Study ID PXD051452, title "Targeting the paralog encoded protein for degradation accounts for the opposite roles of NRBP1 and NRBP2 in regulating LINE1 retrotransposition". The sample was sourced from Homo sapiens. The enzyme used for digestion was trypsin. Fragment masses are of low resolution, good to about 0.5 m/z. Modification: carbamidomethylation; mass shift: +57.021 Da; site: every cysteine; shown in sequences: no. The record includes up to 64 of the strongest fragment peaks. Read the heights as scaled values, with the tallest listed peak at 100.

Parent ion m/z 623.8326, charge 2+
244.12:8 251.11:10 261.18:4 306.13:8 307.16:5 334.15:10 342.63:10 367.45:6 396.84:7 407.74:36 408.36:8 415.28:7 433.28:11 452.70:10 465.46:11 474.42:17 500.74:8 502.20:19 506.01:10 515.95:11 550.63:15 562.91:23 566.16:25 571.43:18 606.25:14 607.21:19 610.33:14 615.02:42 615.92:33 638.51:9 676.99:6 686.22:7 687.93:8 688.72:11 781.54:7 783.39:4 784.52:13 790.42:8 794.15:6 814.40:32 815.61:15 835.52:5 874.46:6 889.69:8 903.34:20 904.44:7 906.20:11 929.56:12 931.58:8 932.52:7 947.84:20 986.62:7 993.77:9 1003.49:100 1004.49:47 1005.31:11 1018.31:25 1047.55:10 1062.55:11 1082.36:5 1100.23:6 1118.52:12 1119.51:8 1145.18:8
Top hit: VW(diox)DVRPFAPK (very likely, 90%)
Chemical formula: C59H87N15O15; Precursor error: +0.0 ppm; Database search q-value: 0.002; Protein match: U5 small nuclear ribonucleoprotein 40 kDa protein (SNRNP40, Q96DI7); Position in protein: 261-270; Order not fixed by the main ion series: V1-W2, V4-A8, P9-K10
Ion assignments: 244.12: y2, 407.74: y7++, 415.28: b3-H2O, 433.28: b3, 465.46: y8++, 615.02: p-H2O++, 814.40: y7, 929.56: y8, 986.62: b8-NH3, 1003.49: b8, 1004.49: b8 M+1, 1082.36: b9-H2O